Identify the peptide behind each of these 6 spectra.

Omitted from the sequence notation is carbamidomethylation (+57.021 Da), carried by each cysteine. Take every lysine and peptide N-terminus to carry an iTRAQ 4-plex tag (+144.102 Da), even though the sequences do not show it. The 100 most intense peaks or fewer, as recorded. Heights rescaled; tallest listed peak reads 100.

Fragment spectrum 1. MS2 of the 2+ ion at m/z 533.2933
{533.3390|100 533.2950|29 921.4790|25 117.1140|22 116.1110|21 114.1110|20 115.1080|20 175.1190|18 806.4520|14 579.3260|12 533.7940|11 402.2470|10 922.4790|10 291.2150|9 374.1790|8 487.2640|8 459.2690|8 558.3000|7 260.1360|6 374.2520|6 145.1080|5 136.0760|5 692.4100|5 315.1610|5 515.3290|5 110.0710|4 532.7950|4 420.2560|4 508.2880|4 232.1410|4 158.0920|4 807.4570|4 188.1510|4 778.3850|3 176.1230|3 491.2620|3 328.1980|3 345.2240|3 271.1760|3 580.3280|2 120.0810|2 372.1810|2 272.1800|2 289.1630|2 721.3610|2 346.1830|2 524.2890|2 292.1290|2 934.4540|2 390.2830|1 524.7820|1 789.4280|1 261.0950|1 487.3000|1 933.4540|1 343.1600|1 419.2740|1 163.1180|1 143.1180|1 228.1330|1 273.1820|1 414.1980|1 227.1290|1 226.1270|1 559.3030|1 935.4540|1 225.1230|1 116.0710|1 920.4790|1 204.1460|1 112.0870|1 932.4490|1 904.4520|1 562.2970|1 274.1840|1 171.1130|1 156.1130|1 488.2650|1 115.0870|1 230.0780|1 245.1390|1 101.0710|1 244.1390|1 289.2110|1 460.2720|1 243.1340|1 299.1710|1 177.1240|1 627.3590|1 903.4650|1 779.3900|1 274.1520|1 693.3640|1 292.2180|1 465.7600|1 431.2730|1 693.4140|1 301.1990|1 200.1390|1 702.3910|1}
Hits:
1. DNIAYGLR - 99%
Fragment assignments:
ion	m/z
R-NH3 immonium	112.0870
tag reporter	114.1110
tag reporter	115.1080
tag reporter	116.1110
tag reporter	117.1140
Y immonium	136.0760
int GL-CO	143.1180
cleaved tag	145.1080
y1-NH3	158.0920
int GL	171.1130
y1	175.1190
y1 isotope	176.1230
y1 2nd isotope	177.1240
int NI-CO	200.1390
int NI	228.1330
a1	232.1410
b1	260.1360
y2-NH3	271.1760
int AYG	292.1290
int NIA	299.1710
y3-NH3	328.1980
y3	345.2240
a2	346.1830
b2	374.1790
a3	459.2690
a3 isotope	460.2720
b3	487.2640
b3 isotope	488.2650
y4-NH3	491.2620
y4	508.2880
parent-H2O++	524.2890
parent-NH3++	524.7820
parent++	533.2950
parent++ isotope	533.7940
b4	558.3000
b4 isotope	559.3030
y5-NH3	562.2970
y5	579.3260
y5 isotope	580.3280
y6	692.4100
a5	693.3640
y6 isotope	693.4140
b5	721.3610
b6	778.3850
b6 isotope	779.3900
y7-NH3	789.4280
y7	806.4520
y7 isotope	807.4570

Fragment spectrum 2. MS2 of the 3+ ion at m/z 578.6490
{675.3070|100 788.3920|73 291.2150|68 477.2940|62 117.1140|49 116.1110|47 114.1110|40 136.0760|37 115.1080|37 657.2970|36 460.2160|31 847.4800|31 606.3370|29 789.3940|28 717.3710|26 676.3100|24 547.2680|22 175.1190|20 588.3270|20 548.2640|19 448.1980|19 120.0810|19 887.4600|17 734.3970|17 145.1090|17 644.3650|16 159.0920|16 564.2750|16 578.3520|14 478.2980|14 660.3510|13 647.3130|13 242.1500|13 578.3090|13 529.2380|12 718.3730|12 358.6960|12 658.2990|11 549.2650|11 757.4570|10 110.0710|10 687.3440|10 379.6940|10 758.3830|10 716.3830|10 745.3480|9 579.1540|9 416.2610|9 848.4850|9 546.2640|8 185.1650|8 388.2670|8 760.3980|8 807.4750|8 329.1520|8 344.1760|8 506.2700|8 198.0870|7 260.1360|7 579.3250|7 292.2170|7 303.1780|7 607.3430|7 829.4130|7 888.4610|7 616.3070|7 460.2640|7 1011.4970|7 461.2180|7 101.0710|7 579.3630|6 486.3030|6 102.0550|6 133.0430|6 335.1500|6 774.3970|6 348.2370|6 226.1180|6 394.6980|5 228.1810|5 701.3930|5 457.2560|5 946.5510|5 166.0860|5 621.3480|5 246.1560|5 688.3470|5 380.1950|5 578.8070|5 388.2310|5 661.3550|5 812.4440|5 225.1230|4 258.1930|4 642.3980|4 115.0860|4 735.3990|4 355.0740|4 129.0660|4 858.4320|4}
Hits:
1. DAESQLVLQEWK - 99%
Fragment assignments:
ion	m/z
Q immonium	101.0710
E immonium	102.0550
tag reporter	114.1110
tag reporter	115.1080
tag reporter	116.1110
tag reporter	117.1140
cleaved tag	145.1090
W immonium	159.0920
int QL	242.1500
b1	260.1360
y1	291.2150
y1 isotope	292.2170
a2	303.1780
y4-H2O++	358.6960
b3	460.2160
y2-NH3	460.2640
b3 isotope	461.2180
y2	477.2940
y2 isotope	478.2980
b4-H2O	529.2380
y3-H2O	588.3270
y3	606.3370
y3 isotope	607.3430
a5	647.3130
b5-H2O	657.2970
b5-H2O isotope	658.2990
b5	675.3070
b5 isotope	676.3100
y4-H2O	716.3830
y4-NH3	717.3710
y4-NH3 isotope	718.3730
y4	734.3970
y4 isotope	735.3990
a6	760.3980
b6	788.3920
b6 isotope	789.3940
y5	847.4800
y5 isotope	848.4850
b7	887.4600
b7 isotope	888.4610
y6	946.5510

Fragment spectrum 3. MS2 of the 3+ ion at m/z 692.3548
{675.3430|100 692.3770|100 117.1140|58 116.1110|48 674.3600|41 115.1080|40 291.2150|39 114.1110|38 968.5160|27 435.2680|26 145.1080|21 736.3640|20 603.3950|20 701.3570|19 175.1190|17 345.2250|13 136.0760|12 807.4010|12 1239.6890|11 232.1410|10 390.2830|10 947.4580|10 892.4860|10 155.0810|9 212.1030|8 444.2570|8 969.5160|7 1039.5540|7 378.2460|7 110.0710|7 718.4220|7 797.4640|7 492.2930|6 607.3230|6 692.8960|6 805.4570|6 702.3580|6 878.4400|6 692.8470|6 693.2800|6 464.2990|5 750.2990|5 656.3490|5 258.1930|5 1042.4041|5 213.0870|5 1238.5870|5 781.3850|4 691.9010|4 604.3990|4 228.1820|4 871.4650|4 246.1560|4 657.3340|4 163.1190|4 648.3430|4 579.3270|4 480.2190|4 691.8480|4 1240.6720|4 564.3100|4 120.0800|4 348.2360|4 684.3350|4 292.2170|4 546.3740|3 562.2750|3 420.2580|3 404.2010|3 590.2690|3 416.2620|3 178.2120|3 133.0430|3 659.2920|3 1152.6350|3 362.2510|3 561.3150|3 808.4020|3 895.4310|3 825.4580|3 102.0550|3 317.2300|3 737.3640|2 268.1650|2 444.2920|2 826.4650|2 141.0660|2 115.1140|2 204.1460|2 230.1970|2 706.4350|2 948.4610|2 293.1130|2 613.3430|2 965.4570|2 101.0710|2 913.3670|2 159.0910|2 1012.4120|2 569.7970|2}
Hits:
1. IADYEAASAAPGIPAEQTR - 99%
Fragment assignments:
ion	m/z
Q immonium	101.0710
E immonium	102.0550
tag reporter	114.1110
tag reporter	115.1080
tag reporter	115.1140
tag reporter	116.1110
tag reporter	117.1140
Y immonium	136.0760
cleaved tag	145.1080
y1	175.1190
a1	230.1970
b1	258.1930
int PGI	268.1650
a3	416.2620
b3	444.2570
a4	579.3270
b4	607.3230
y6-NH3	684.3350
y6	701.3570
y6 isotope	702.3580
b5	736.3640
b5 isotope	737.3640
b6	807.4010
b6 isotope	808.4020
y8	871.4650
b7	878.4400
b8-H2O	947.4580
b8-H2O isotope	948.4610
y9	968.5160
y9 isotope	969.5160
y10	1039.5540

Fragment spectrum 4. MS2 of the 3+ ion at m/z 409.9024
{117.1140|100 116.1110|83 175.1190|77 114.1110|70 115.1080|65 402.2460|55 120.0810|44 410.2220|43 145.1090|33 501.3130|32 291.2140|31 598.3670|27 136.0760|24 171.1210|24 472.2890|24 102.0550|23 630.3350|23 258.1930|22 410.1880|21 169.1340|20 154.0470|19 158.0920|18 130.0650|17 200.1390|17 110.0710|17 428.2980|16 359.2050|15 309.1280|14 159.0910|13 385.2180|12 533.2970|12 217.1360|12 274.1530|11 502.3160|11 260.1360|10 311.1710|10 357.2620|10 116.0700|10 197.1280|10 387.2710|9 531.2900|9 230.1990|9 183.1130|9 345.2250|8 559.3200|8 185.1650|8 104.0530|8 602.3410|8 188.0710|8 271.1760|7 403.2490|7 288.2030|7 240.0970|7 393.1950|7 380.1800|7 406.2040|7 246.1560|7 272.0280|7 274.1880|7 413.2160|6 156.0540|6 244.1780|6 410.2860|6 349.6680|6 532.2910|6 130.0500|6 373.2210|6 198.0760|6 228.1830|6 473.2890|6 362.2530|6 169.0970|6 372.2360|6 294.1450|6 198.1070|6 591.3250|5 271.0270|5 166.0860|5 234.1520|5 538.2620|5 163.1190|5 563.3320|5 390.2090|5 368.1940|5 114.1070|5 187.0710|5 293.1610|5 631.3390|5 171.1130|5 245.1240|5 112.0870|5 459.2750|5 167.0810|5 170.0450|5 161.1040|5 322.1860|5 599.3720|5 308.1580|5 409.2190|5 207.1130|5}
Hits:
1. LWGEPVNLR - 99%
Fragment assignments:
ion	m/z
E immonium	102.0550
R-NH3 immonium	112.0870
tag reporter	114.1070
tag reporter	114.1110
tag reporter	115.1080
tag reporter	116.1110
tag reporter	117.1140
cleaved tag	145.1090
y1-NH3	158.0920
W immonium	159.0910
y1	175.1190
a1	230.1990
b1	258.1930
y2-NH3	271.1760
y2	288.2030
int PVN	311.1710
y3-NH3	385.2180
y3	402.2460
y3 isotope	403.2490
y4	501.3130
y4 isotope	502.3160
y5	598.3670
y5 isotope	599.3720
a4	602.3410
b4	630.3350
b4 isotope	631.3390

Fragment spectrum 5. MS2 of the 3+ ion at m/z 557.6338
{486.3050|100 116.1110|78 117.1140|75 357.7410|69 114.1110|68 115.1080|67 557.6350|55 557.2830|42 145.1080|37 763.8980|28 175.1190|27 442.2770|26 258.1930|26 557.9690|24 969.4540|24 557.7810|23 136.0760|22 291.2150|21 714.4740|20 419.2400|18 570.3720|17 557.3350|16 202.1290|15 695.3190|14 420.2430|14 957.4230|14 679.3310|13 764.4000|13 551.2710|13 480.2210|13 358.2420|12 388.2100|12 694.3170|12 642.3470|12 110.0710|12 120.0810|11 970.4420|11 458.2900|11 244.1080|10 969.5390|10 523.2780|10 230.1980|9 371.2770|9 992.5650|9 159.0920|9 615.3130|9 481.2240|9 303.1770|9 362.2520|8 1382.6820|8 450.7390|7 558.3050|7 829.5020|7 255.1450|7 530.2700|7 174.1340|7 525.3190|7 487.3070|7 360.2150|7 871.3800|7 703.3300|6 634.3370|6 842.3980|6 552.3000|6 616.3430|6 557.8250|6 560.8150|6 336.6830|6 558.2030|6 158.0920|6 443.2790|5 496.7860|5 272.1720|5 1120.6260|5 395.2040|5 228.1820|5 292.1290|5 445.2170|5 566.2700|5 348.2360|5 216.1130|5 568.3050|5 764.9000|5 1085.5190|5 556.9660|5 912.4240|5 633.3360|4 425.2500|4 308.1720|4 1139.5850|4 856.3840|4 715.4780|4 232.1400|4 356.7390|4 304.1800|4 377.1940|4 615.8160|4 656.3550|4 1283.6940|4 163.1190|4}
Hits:
1. GWYQYDKPLGR - 99%
Fragment assignments:
ion	m/z
tag reporter	114.1110
tag reporter	115.1080
tag reporter	116.1110
tag reporter	117.1140
Y immonium	136.0760
cleaved tag	145.1080
y1-NH3	158.0920
W immonium	159.0920
a1	174.1340
y1	175.1190
b1	202.1290
y2	232.1400
y5++	357.7410
y5++ isotope	358.2420
a2	360.2150
b2	388.2100
y4-NH3	425.2500
y4	442.2770
y4 isotope	443.2790
y7++	496.7860
a3	523.2780
b3	551.2710
y8-NH3++	552.3000
parent+++	557.6350
parent+++ isotope	557.9690
parent+++ 2nd isotope	558.3050
y8++	560.8150
b7++	615.3130
b7++ isotope	615.8160
y9-H2O++	633.3360
y9++	642.3470
b4	679.3310
y5	714.4740
y5 isotope	715.4780
y6	829.5020
b5	842.3980
b6	957.4230
y7	992.5650
y8	1120.6260
y9	1283.6940

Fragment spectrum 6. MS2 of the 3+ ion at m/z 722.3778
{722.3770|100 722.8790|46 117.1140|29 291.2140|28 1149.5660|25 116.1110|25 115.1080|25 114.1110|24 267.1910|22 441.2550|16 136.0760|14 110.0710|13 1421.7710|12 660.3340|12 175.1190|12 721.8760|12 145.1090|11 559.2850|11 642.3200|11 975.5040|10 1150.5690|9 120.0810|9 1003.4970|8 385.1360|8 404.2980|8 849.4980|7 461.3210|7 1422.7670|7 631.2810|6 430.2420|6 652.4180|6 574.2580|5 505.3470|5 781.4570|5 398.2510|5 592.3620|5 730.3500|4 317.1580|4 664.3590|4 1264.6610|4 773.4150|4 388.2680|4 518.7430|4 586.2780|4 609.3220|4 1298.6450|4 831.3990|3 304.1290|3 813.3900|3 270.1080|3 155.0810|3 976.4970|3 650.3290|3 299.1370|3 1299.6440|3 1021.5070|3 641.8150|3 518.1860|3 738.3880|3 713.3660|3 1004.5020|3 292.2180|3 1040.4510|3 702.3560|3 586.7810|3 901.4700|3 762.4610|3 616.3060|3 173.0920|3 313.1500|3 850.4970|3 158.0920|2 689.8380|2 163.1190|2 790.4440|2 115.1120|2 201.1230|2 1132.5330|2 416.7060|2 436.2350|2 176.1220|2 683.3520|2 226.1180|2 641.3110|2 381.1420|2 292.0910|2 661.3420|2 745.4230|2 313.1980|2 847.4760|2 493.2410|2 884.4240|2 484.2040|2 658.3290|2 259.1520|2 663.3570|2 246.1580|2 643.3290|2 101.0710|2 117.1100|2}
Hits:
1. GDLETLQPGDDVEFTIK - 99%
Fragment assignments:
ion	m/z
Q immonium	101.0710
tag reporter	114.1110
tag reporter	115.1080
tag reporter	115.1120
tag reporter	116.1110
tag reporter	117.1100
tag reporter	117.1140
F immonium	120.0810
cleaved tag	145.1090
int PGD	270.1080
y1	291.2140
y1 isotope	292.2180
b2	317.1580
int PGDD	385.1360
y2	404.2980
b3	430.2420
int PGDDV	484.2040
y3	505.3470
b4	559.2850
b5-H2O	642.3200
b5-H2O isotope	643.3290
y4	652.4180
b5	660.3340
b5 isotope	661.3420
parent+++	722.3770
a6	745.4230
b6	773.4150
y5	781.4570
b7	901.4700
y10	1264.6610

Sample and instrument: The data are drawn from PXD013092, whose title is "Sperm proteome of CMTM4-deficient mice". The sample originates from Mus musculus. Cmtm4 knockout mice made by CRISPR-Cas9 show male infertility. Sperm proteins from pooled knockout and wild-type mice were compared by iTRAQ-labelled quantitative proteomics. The sample: material: sperm; itraq mix: Cmtm4 knockout and wild type. The peptides come from proteins digested with trypsin. The experiment used Q Exactive as its mass spectrometer.